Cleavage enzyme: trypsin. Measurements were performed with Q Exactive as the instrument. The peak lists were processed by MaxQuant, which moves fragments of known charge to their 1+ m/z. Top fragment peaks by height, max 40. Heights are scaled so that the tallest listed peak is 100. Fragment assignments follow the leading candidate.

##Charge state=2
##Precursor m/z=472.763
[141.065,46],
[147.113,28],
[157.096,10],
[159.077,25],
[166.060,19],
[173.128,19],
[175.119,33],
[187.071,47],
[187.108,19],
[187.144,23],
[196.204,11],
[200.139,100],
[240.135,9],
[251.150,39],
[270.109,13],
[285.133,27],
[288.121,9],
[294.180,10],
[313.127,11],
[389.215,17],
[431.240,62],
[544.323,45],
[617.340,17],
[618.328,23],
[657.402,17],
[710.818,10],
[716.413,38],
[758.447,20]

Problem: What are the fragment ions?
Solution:
y1: 147.113
y2: 294.180
y3: 431.240
y4: 544.323
y5: 657.402
y6: 758.447
b2: 187.071
b3: 288.121
b3-18: 270.109
a2: 159.077

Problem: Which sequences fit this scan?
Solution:
1) ADTIIHFK - very high

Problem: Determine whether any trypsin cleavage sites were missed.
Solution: Zero.

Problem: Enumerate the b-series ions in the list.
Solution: b2 and b3.